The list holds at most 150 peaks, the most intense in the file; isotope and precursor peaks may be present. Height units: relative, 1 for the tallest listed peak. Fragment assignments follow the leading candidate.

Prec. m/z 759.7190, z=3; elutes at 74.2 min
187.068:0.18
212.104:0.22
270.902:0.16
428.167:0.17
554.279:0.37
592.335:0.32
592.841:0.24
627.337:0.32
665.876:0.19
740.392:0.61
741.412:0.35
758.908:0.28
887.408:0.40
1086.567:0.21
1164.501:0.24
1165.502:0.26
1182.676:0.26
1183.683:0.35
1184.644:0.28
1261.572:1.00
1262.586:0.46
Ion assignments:
212.104	int. PGG
554.279	y5
627.337	b6
887.408	y8
1164.501	y11
1165.502	y11 M+1
1261.572	y12
1262.586	y12 M+1
Best match: KQADAILYIPGGYFGEGHNAR (prob. 90%)
Elemental formula: C103H153N29O30
Intensity explained: 48%
Bonds covered: 5 of 20
Protein match: Polysaccharide pyruvyl transferase domain-containing protein (SP_0355, A0A0H2UNJ0)
Location: 63-83
Protein's organism: Streptococcus pneumoniae
Observed mass: 2276.135 Da
Order not fixed by the main ion series: K1-I6, L7-I9, G11-Y13, F14-E16, G17-R21

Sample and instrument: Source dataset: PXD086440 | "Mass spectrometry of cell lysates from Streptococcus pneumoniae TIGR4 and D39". Species listed for the study: Streptococcus pneumoniae TIGR4 and Streptococcus pneumoniae D39. Sample details: strain: TIGR4; genotype: wild type; material: cell lysate; extract: size-exclusion fractions 4-5, >10 kDa, SDS-PAGE band. Protease used: trypsin. Instrument | Q Exactive HF.